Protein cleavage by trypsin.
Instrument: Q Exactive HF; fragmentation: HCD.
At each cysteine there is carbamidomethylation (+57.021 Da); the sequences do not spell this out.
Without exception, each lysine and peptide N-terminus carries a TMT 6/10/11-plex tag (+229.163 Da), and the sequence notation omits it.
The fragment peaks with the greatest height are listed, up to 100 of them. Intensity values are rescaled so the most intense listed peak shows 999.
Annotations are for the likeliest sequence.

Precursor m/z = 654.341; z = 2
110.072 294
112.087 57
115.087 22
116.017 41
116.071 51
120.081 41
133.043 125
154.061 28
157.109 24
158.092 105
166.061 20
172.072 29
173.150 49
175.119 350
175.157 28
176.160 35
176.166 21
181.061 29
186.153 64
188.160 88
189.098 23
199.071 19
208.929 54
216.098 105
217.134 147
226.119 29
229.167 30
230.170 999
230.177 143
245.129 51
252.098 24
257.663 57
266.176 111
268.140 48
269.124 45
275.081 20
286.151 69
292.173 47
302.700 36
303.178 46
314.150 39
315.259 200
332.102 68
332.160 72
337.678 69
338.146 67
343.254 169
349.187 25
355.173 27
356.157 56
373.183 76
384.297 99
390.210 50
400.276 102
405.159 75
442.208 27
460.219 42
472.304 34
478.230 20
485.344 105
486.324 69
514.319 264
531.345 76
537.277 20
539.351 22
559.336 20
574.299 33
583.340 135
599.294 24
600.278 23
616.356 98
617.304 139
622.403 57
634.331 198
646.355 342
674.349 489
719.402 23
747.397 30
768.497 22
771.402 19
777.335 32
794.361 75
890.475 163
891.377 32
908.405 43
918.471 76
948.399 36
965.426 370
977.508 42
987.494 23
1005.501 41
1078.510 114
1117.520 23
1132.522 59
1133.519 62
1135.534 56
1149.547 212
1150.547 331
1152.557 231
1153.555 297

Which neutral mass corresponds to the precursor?
1306.667 Da, i.e. (m/z − 1.00728) × 2.

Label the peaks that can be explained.
175.119 [y1 +R] | 303.178 [y2 +Q] | 390.210 [y3 +S] | 537.277 [y4 +F] | 634.331 [y5 +P] | 794.361 [y6 +C] | 908.405 [y7 +N] | 965.426 [y8 +G] | 343.254 [b1 +I] | 400.276 [b2 +G] | 514.319 [b3 +N] | 674.349 [b4 +C] | 771.402 [b5 +P] | 918.471 [b6 +F] | 1005.501 [b7 +S] | 157.109 [y1-18] | 158.092 [y1-17] | 286.151 [y2-17] | 373.183 [y3-17] | 617.304 [y5-17] | 777.335 [y6-17] | 891.377 [y7-17] | 948.399 [y8-17] | 987.494 [b7-18] | 315.259 [a1] | 486.324 [a3] | 646.355 [a4] | 890.475 [a6] | 977.508 [a7] | 314.150 [int(PFS-18)] | 332.102 [int(GNC)] | 332.160 [int(PFS)] | 405.159 [int(CPF)] | 460.219 [int(PFSQ)] | 112.087 [immonium R-17] | 120.081 [immonium F] | 133.043 [immonium C(cam)] | 230.170 [intact tag]

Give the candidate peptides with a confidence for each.
#1 IGNCPFSQR (0.99)

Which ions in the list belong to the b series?
b1, b2, b3, b4, b5, b6 and b7.

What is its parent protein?
Chloride intracellular channel protein 4 (CLIC4, Q9Y696), residues 32 to 40; number of other genes with the same peptide: 3.

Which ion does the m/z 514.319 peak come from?
The m/z 514.319 peak is b3, meaning the first 3 residues (IGN), charge 1+.